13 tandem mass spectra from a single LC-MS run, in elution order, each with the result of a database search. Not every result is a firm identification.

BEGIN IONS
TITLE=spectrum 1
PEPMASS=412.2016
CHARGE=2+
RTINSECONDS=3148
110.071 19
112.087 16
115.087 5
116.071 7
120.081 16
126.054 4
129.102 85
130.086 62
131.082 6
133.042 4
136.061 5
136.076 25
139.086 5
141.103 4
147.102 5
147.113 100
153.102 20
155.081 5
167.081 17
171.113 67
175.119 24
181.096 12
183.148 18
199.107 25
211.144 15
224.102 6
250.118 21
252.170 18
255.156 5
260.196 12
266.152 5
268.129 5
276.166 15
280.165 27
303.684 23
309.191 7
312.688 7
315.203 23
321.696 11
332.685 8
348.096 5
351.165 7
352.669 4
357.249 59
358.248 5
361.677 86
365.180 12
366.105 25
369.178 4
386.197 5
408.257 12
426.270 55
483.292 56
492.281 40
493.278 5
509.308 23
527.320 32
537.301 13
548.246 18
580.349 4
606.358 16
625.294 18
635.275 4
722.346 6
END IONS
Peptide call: TPTS(ph)PIK
Estimated probability: 75%
Also possible: TPTS(ph)PLK 20%
Matched peaks under the best match: 147.113: y1, 260.196: y2, 357.249: y3, 625.294: y5, 722.346: y6, 361.677: y6 2+, 199.107: b2, 129.102: y1-H2O, 130.086: y1-NH3, 426.270: y4-H3PO4, 527.320: y5-H3PO4, 312.688: y6-H3PO4 2+, 352.669: y6-H2O 2+, 181.096: b2-H2O, 369.178: b4-H3PO4, 171.113: a2, 183.148: int. PI-CO, 211.144: int. PI, 348.096: int. PTS(ph)-H2O, 366.105: int. PTS(ph)

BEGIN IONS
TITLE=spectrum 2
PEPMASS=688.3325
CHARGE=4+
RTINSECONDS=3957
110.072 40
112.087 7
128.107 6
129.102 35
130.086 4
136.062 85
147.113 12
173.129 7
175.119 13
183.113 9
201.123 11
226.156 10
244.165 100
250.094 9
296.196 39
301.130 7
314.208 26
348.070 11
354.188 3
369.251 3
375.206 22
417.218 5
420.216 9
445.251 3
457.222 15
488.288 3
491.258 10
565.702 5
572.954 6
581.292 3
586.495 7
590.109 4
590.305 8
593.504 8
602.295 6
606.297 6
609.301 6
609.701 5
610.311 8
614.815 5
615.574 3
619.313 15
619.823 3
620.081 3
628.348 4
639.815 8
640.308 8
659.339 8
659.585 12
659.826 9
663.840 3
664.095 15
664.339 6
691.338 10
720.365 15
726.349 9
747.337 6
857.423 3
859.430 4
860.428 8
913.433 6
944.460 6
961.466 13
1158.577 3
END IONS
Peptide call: EKDRQS(ph)PLHGNHITISHTQATGSR
Estimated probability: 90%
Also possible: none
Mods: phosphorylation on S6
Bond coverage: 9 of 23
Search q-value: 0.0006
Matched peaks: 175.119: y1, 420.216: y4, 491.258: y5, 619.313: y6, 720.365: y7, 857.423: y8, 944.460: y9, 1158.577: y11, 572.954: y16 3+, 602.295: y6-NH3, 640.308: b5-NH3, 726.349: b6-H3PO4, 691.338: b12-H3PO4 2+, 663.840: parent-H3PO4 4+, 110.072: immonium H, 112.087: immonium R-NH3

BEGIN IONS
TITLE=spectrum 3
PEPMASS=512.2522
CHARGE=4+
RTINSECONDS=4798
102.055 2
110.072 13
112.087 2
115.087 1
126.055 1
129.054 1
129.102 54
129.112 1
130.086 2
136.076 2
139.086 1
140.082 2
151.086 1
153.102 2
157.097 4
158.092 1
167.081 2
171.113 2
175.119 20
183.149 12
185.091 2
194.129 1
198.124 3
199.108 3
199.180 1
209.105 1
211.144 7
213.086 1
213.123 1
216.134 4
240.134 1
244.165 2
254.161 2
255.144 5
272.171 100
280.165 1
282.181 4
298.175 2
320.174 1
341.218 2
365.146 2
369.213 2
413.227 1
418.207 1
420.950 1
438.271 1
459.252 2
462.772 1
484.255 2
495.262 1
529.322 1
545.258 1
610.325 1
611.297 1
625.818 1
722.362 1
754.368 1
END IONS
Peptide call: KSPLAMSHASGVKTS(ph)PDPR
Estimated probability: 55%
Also possible: KSPLAMS(ph)HASGVKTSPDPR 10%; KSPLAMSHAS(ph)GVKTSPDPR 10%; KSPLAMSHASGVKT(ph)SPDPR 10%
Matched peaks under the best match: 175.119: y1, 272.171: y2, 484.255: y4, 216.134: b2, 157.097: b3 2+, 158.092: y1-NH3, 254.161: y2-H2O, 255.144: y2-NH3, 198.124: b2-H2O, 199.108: b2-NH3, 418.207: b8-NH3 2+, 167.081: int. SP-H2O, 183.149: int. PL-CO, 185.091: int. SP, 209.105: int. HA, 211.144: int. PL, 213.086: int. PD, 280.165: int. SPL-H2O, 282.181: int. PLA, 298.175: int. SPL, 369.213: int. SPLA, 110.072: immonium H, 112.087: immonium R-NH3, 129.112: immonium R

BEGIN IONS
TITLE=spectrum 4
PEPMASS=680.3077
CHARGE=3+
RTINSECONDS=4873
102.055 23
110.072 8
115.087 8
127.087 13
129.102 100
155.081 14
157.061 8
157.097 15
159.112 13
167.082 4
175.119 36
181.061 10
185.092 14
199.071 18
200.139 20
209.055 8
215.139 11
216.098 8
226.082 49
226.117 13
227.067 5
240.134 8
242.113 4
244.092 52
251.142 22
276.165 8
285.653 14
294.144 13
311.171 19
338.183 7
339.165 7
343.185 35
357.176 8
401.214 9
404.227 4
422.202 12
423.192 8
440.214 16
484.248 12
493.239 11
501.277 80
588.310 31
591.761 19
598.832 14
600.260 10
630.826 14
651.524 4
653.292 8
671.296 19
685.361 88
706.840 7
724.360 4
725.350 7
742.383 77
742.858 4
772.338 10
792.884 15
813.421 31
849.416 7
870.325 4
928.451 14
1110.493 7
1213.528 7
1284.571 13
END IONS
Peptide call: ENITAKAS(ph)SEDAGPSPQTR
Estimated probability: 55%
Also possible: ENITAKASS(ph)EDAGPSPQTR 40%
Matched peaks under the best match: 175.119: y1, 276.165: y2, 404.227: y3, 501.277: y4, 251.142: y4 2+, 588.310: y5, 685.361: y6, 343.185: y6 2+, 742.383: y7, 813.421: y8, 928.451: y9, 244.092: b2, 357.176: b3, 484.248: y4-NH3, 285.653: y5-H2O 2+, 725.350: y7-NH3, 1284.571: y13-H3PO4, 706.840: y14-H3PO4 2+, 792.884: y16-H3PO4 2+, 226.082: b2-H2O, 227.067: b2-NH3, 339.165: b3-H2O, 440.214: b4-H2O, 102.055: a1, 216.098: a2, 127.087: int. GP-CO, 155.081: int. GP, 157.097: int. PS-CO, 167.082: int. PS-H2O, 185.092: int. PS, 200.139: int. AK, 215.139: int. IT, 226.117: int. PQ, 242.113: int. GPS

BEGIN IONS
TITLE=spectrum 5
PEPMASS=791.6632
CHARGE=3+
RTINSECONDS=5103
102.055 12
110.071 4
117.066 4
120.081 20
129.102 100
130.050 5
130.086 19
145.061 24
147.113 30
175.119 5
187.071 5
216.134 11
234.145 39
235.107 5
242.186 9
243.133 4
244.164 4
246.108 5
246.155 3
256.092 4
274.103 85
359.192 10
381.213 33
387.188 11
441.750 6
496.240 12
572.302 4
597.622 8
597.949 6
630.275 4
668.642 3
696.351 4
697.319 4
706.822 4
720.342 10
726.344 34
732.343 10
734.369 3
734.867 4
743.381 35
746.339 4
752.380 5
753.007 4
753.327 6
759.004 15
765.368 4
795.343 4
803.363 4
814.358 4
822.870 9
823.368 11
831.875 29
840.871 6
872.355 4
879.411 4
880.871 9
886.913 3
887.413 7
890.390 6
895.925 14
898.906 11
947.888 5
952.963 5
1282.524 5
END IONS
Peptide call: SGEIKGNGSGGS(ph)RENS(ph)TVDFSK
Estimated probability: 70%
Also possible: SGEIKGNGS(ph)GGSRENS(ph)TVDFSK 25%
Matched peaks under the best match: 147.113: y1, 234.145: y2, 381.213: y3, 496.240: y4, 696.351: y6, 145.061: b2, 274.103: b3, 387.188: b4, 572.302: b6, 887.413: b10, 129.102: y1-H2O, 130.086: y1-NH3, 216.134: y2-H2O, 880.871: y17-H3PO4 2+, 256.092: b3-H2O, 726.344: b8-NH3, 706.822: b15-H3PO4 2+, 890.390: b18-H3PO4 2+, 117.066: a2, 246.108: a3, 359.192: a4, 759.004: parent-H3PO4 3+, 187.071: int. GE, 235.107: int. FS, 242.186: int. IK, 243.133: int. EI, 102.055: immonium E, 120.081: immonium F

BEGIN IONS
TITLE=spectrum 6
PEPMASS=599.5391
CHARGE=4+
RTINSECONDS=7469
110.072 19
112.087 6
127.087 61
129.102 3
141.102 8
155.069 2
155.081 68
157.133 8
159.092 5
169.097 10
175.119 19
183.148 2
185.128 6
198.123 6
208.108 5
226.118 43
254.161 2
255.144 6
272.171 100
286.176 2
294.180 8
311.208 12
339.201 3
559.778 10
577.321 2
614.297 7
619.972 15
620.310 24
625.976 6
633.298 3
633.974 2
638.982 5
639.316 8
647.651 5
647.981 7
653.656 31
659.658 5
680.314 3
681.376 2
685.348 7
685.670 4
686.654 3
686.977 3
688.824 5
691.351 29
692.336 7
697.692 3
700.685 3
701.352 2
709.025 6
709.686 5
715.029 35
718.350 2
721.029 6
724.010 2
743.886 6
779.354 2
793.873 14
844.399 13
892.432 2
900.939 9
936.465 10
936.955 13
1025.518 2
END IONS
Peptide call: GPALTPIRDEEWGGHSPRS(ph)PR
Estimated probability: 85%
Also possible: GPALTPIRDEEWGGHS(ph)PRSPR 10%
Mods: phosphorylation on S19
Bond coverage: 7 of 20
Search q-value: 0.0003
Matched peaks under the best match: 175.119: y1, 272.171: y2, 779.354: y6, 724.010: y18 3+, 155.081: b2, 226.118: b3, 339.201: b4, 900.939: b17 2+, 254.161: y2-H2O, 255.144: y2-NH3, 681.376: y6-H3PO4, 559.778: y10-H3PO4 2+, 688.824: y12-H3PO4 2+, 208.108: b3-H2O, 127.087: a2, 198.123: a3, 311.208: a4, 141.102: int. PA-CO, 157.133: int. AL-CO, 169.097: int. PA, 185.128: int. AL, 286.176: int. ALT, 110.072: immonium H, 112.087: immonium R-NH3, 159.092: immonium W

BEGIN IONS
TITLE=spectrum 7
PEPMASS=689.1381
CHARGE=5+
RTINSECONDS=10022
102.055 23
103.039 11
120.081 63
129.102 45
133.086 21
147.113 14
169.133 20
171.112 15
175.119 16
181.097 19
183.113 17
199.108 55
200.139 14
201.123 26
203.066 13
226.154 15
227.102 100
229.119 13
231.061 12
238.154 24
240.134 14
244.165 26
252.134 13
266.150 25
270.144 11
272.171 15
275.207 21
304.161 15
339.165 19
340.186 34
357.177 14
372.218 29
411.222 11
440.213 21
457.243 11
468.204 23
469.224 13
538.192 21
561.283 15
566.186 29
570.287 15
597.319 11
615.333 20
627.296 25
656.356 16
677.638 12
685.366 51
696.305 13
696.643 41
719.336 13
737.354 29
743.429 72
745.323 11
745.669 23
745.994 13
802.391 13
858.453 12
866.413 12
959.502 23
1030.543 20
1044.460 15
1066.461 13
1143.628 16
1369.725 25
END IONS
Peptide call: SDS(ph)PVPTAPTSGGPKPSTASAVPELATDPELEKK
Estimated probability: 85%
Also possible: anything else 15%
Mods: phosphorylation on S3
Bond coverage: 10 of 33
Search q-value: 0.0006
Matched peaks: 147.113: y1, 275.207: y2, 743.429: y6, 372.218: y6 2+, 858.453: y7, 959.502: y8, 1030.543: y9, 1143.628: y10, 1369.725: y12, 685.366: y12 2+, 457.243: y12 3+, 203.066: b2, 566.186: b5, 129.102: y1-H2O, 468.204: b5-H3PO4, 737.354: b8-H3PO4, 538.192: a5, 252.134: int. PTA-H2O, 270.144: int. PTA, 340.186: int. PEL, 357.177: int. APTS, 411.222: int. PELA, 597.319: int. PELEK, 627.296: int. PELATD, 102.055: immonium E

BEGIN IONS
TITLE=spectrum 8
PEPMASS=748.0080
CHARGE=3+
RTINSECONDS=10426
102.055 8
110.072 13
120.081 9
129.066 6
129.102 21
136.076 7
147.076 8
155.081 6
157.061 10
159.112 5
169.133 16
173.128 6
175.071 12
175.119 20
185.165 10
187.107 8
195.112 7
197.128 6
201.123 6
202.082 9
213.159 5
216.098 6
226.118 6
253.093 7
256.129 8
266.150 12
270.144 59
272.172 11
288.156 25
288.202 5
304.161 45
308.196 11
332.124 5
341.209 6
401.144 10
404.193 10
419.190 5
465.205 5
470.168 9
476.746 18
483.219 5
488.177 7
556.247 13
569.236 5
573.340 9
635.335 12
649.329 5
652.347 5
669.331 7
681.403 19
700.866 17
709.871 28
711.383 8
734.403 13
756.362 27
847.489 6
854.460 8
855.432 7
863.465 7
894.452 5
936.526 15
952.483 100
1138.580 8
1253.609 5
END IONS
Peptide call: SSIVSNS(ph)SFDSVPVSLHDER
Estimated probability: 35%
Also possible: SSIVSNSS(ph)FDSVPVSLHDER 30%; SSIVS(ph)NSSFDSVPVSLHDER 30%
Matched peaks under the best match: 175.119: y1, 304.161: y2, 419.190: y3, 556.247: y4, 669.331: y5, 756.362: y6, 855.432: y7, 952.483: y8, 476.746: y8 2+, 1138.580: y10, 1253.609: y11, 175.071: b2, 288.156: b3, 157.061: b2-H2O, 270.144: b3-H2O, 147.076: a2, 159.112: int. VS-CO, 169.133: int. VP-CO, 173.128: int. SI-CO, 185.165: int. IV-CO, 187.107: int. VS, 197.128: int. VP, 201.123: int. SI, 202.082: int. SN, 213.159: int. IV, 253.093: int. HD, 649.329: int. PVSLHD, 102.055: immonium E, 110.072: immonium H, 120.081: immonium F

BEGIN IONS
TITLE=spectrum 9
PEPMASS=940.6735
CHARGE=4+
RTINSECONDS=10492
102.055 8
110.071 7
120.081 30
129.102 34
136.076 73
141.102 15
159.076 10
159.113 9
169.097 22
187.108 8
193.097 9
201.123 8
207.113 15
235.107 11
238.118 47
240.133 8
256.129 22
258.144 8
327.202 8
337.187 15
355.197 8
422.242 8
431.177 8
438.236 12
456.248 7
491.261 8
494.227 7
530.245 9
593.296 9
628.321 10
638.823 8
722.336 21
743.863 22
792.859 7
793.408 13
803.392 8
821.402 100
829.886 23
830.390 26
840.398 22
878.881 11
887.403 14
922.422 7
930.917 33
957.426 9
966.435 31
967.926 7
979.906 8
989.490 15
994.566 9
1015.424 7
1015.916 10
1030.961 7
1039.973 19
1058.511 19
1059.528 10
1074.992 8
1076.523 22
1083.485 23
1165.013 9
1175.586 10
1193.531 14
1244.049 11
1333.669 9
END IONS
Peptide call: KYSDVEVPASVTGYSFASDGDSGTC(cam)SPLRHS(ph)FQK
Estimated probability: 85%
Also possible: KYSDVEVPASVTGYSFASDGDSGTC(cam)S(ph)PLRHSFQK 10%
Mods: carbamidomethylation on C25 and phosphorylation on S31
Bond coverage: 15 of 33
Matched peaks under the best match: 422.242: y3, 792.859: y13 2+, 878.881: y15 2+, 979.906: y17 2+, 1015.424: y18 2+, 494.227: b4, 593.296: b5, 722.336: b6, 821.402: b7, 989.490: b9, 1076.523: b10, 1175.586: b11, 638.823: b12 2+, 1333.669: b13, 1030.961: b20 2+, 129.102: y1-H2O, 258.144: y2-NH3, 491.261: y4-H3PO4, 628.321: y5-H3PO4, 994.566: y8-H3PO4, 743.863: y13-H3PO4 2+, 829.886: y15-H3PO4 2+, 887.403: y16-H3PO4 2+, 930.917: y17-H3PO4 2+, 966.435: y18-H3PO4 2+, 1039.973: y19-H3PO4 2+, 1083.485: y20-H3PO4 2+, 1165.013: y21-H3PO4 2+, 1193.531: y22-H3PO4 2+, 1244.049: y23-H3PO4 2+, 803.392: b7-H2O, 1058.511: b10-H2O, 530.245: b10-NH3 2+, 793.408: a7, 141.102: int. PA-CO, 159.076: int. AS, 159.113: int. SV-CO, 169.097: int. PA, 187.108: int. SV, 201.123: int. VT, 207.113: int. SF-CO, 235.107: int. SF, 238.118: int. PAS-H2O, 256.129: int. PAS, 355.197: int. VPAS, 431.177: int. SDVE, 456.248: int. PASVT, 102.055: immonium E, 110.071: immonium H, 120.081: immonium F, 136.076: immonium Y, 830.390: y15-H3PO4 2+ iso1

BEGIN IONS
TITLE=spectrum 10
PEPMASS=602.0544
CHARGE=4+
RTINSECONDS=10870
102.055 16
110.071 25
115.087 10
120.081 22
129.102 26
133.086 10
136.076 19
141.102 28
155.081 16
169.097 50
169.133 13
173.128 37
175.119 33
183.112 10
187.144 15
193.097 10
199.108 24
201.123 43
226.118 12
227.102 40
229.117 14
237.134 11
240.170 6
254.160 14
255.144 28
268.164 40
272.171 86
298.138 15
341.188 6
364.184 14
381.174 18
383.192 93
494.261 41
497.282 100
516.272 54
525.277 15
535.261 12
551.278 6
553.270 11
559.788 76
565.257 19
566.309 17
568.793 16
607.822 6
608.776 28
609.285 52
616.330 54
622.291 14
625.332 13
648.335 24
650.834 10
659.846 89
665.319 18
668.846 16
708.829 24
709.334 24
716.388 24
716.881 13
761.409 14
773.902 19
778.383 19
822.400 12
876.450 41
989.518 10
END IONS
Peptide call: APVPEPGLDLSLSPRPDS(ph)PQPR
Estimated probability: 98%
Also possible: none
Mods: phosphorylation on S18
Bond coverage: 13 of 21
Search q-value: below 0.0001
Matched peaks: 175.119: y1, 272.171: y2, 497.282: y4, 565.257: y9 2+, 608.776: y10 2+, 665.319: y11 2+, 708.829: y12 2+, 535.261: y19 4+, 169.097: b2, 268.164: b3, 494.261: b5, 648.335: b7, 761.409: b8, 876.450: b9, 989.518: b10, 254.160: y2-H2O, 255.144: y2-NH3, 566.309: y5-H3PO4, 778.383: y7-H3PO4, 516.272: y9-H3PO4 2+, 559.788: y10-H3PO4 2+, 616.330: y11-H3PO4 2+, 659.846: y12-H3PO4 2+, 716.388: y13-H3PO4 2+, 773.902: y14-H3PO4 2+, 141.102: a2, 240.170: a3, 155.081: int. PG, 173.128: int. LS-CO, 183.112: int. LS-H2O, 199.108: int. PE-CO, 201.123: int. LS, 226.118: int. PQ, 227.102: int. PE, 229.117: int. LD, 381.174: int. PEPG, 383.192: int. PGLD, 609.285: int. PEPGLD, 102.055: immonium E, 709.334: y12 2+ iso1

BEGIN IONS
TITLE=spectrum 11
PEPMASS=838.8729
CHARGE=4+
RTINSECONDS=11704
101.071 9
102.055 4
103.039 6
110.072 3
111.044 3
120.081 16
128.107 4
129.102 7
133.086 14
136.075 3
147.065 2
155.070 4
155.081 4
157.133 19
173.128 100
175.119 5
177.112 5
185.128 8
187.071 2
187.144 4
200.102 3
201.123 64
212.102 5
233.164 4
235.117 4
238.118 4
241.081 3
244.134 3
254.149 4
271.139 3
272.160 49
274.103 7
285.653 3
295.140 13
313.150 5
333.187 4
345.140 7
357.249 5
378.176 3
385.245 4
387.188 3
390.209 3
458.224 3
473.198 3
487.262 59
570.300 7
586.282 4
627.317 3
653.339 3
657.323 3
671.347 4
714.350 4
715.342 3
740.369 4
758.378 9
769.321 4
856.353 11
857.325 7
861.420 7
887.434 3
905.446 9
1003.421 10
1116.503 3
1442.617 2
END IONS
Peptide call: TVAISDAAQLPHDYC(cam)TT(ph)PGGTLFSTT(ph)PGGTR
Estimated probability: 40%
Also possible: TVAIS(ph)DAAQLPHDYC(cam)TTPGGTLFSTT(ph)PGGTR 30%; TVAISDAAQLPHDYC(cam)T(ph)TPGGTLFSTT(ph)PGGTR 10%; anything else 20%
Matched peaks under the best match: 175.119: y1, 333.187: y3, 390.209: y4, 487.262: y5, 244.134: y5 2+, 769.321: y7, 856.353: y8, 1003.421: y9, 1116.503: y10, 201.123: b2, 272.160: b3, 385.245: b4, 570.300: y6-H3PO4, 285.653: y6-H3PO4 2+, 671.347: y7-H3PO4, 758.378: y8-H3PO4, 905.446: y9-H3PO4, 254.149: b3-H2O, 173.128: a2, 357.249: a4, 155.081: int. PG, 157.133: int. AI-CO, 185.128: int. AI, 187.071: int. DA, 200.102: int. AQ, 212.102: int. PGG, 235.117: int. PH, 271.139: int. AAQ, 274.103: int. SDA, 313.150: int. PGGT, 345.140: int. SDAA, 387.188: int. AISD, 101.071: immonium Q, 110.072: immonium H, 120.081: immonium F, 136.075: immonium Y

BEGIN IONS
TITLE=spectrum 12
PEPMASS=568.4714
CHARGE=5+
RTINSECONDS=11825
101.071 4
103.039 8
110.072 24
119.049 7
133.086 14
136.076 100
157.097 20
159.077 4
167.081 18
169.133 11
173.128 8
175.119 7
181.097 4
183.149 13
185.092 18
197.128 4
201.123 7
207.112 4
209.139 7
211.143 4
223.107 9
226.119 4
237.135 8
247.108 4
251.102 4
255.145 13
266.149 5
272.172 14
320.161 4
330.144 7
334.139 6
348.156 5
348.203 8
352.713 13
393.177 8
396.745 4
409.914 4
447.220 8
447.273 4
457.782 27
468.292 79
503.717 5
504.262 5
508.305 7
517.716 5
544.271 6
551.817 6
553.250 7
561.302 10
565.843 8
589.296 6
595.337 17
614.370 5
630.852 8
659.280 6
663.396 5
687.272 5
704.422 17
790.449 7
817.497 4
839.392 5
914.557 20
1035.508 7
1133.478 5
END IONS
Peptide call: ISYT(ph)PPES(ph)PVPSYASSTPLHVPVPR
Estimated probability: 90%
Also possible: none
Mods: phosphorylation on T4 and phosphorylation on S8
Bond coverage: 11 of 24
Matched peaks: 175.119: y1, 272.172: y2, 468.292: y4, 704.422: y6, 352.713: y6 2+, 817.497: y7, 914.557: y8, 457.782: y8 2+, 508.305: y9 2+, 551.817: y10 2+, 595.337: y11 2+, 630.852: y12 2+, 201.123: b2, 255.145: y2-NH3, 447.220: b4-H3PO4, 544.271: b5-H3PO4, 1133.478: b10-H3PO4, 173.128: a2, 157.097: int. PS-CO, 159.077: int. AS, 167.081: int. PS-H2O, 169.133: int. PV-CO, 183.149: int. PL-CO, 185.092: int. PS, 197.128: int. PV, 209.139: int. HV-CO, 211.143: int. PL, 223.107: int. SY-CO, 237.135: int. HV, 251.102: int. SY, 330.144: int. PSY-H2O, 348.156: int. PSY, 348.203: int. PLH, 447.273: int. PLHV, 687.272: int. PPES(ph)PV, 110.072: immonium H, 136.076: immonium Y

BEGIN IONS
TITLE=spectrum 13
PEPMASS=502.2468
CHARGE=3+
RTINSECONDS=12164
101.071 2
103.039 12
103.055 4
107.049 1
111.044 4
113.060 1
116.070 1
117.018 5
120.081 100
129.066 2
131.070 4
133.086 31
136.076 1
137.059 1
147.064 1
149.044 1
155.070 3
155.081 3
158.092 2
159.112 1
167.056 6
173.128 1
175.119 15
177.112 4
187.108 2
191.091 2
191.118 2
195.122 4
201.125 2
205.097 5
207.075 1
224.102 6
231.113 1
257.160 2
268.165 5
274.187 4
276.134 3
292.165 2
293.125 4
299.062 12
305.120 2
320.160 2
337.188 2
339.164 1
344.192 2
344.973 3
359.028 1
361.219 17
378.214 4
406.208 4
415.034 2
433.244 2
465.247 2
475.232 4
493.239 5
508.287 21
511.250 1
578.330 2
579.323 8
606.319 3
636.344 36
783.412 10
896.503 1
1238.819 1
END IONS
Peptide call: LSSS(ph)PGLFGAFSVR
Estimated probability: 75%
Also possible: LSS(ph)SPGLFGAFSVR 20%
Matched peaks under the best match: 175.119: y1, 274.187: y2, 361.219: y3, 508.287: y4, 579.323: y5, 636.344: y6, 783.412: y7, 896.503: y8, 201.125: b2, 158.092: y1-NH3, 257.160: y2-NH3, 344.192: y3-NH3, 511.250: b6-H3PO4, 173.128: a2, 101.071: int. GA-CO, 129.066: int. GA, 155.081: int. PG, 159.112: int. SV-CO, 187.108: int. SV, 205.097: int. FG, 268.165: int. PGL, 276.134: int. FGA, 120.081: immonium F

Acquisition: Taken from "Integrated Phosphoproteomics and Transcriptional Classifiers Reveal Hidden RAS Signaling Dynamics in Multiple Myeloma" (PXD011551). The sample analysed here came from Homo sapiens. Phosphoproteomics of human multiple myeloma cell lines to study RAS-related signaling. Here two lines, MM.1S and AMO-1, are profiled in three biological replicates each, label-free. Experimental condition: health: multiple myeloma; strain: AMO-1; extract: phosphopeptide enrichment (Fe3+-IMAC). Protein cleavage by trypsin. Instrument: Q Exactive Plus (fragmentation by HCD).